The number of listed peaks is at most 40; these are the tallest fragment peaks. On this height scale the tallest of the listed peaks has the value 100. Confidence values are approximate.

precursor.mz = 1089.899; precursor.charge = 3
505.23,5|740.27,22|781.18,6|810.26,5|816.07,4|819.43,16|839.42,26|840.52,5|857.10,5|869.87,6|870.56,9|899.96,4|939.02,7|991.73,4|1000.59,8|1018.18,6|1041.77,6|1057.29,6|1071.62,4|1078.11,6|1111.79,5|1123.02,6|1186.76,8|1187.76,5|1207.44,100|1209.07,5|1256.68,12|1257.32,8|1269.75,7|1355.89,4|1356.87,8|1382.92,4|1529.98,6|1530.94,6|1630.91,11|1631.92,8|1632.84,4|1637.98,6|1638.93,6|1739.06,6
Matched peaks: 816.07 b14++, 819.43 y13++, 1041.77 y17++, 1111.79 y7+, 1186.76 b10+, 1269.75 y9+, 1529.98 b13+, 1530.94 b13+ isotope, 1630.91 b14+, 1631.92 b14+ isotope, 1637.98 y13+, 1638.93 y13+ isotope, 1739.06 y14+
Ranking:
1. (+229.16)-ATGAQIQTSVN(+0.98)DITPSALGTC(+57.02)GLFEEK(+229.16): moderate
2. (+229.16)-ATGAQIQ(+0.98)TSVNDITPSALGTC(+57.02)GLFEEK(+229.16): very low
3. (+229.16)-ATGAQ(+0.98)IQTSVNDITPSALGTC(+57.02)GLFEEK(+229.16): very low
The peaks do not settle the modification site.
Precursor neutral mass: 3266.675 Da

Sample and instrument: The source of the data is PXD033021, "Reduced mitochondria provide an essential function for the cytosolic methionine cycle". Species sampled: Paratrimastix pyriformis. The sample: material: cells; tmt channels: differential centrifugation subcellular fractions (LOPIT). The peptides come from proteins digested with trypsin. Run on Orbitrap Fusion, fragmented with CID. Fragment m/z values are accurate only to about 0.5.